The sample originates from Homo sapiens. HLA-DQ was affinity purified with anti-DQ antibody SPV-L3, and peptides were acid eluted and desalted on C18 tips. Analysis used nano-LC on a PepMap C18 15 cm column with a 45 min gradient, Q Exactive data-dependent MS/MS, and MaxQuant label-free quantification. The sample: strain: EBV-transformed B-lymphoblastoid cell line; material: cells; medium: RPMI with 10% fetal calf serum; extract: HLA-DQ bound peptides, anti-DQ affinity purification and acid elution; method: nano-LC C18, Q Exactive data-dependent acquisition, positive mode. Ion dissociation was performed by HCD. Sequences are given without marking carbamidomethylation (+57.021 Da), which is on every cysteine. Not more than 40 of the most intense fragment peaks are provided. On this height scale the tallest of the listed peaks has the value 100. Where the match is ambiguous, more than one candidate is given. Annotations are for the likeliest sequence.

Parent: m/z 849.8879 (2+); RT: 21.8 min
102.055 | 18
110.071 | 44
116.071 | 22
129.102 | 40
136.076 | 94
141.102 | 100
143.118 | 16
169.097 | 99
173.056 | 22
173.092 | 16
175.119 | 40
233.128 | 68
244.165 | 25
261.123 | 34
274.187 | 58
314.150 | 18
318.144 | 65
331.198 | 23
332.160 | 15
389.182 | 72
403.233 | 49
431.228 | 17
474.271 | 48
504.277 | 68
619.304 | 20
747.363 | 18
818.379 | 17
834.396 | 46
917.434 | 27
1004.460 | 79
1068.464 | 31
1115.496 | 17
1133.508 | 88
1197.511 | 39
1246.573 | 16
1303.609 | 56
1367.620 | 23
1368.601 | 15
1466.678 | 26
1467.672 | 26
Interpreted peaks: y1 = 175.119; y2 = 274.187; y3 = 403.233; y4 = 504.277; y5 = 619.304; y6 = 747.363; y7 = 834.396; y9 = 1068.464; y10 = 1197.511; y12 = 1367.620; b2 = 169.097; b3 = 332.160; b4 = 389.182; y8-CH4SO = 917.434; y9-CH4SO = 1004.460; y10-CH4SO = 1133.508; y12-CH4SO = 1303.609; y13-CH4SO = 1466.678; b3-H2O = 314.150; a2 = 141.102; int PY-CO = 233.128; int PY = 261.123; int PYG = 318.144; int PYGI = 431.228; immonium E = 102.055; immonium Y = 136.076; y13-CH4SO M+1 = 1467.672
Hits:
1. APYGIESM(+15.99)SQDTEVR - very high
Molecular formula: C70H111N19O28S; Share of listed intensity explained: 80%; Bond coverage: 12 of 14; From protein: Tyrosine-protein phosphatase non-receptor type 1 (PTPN1, P18031); Protein positions: 357-371; Residues whose order the peaks leave open: A1-P2, S7-M8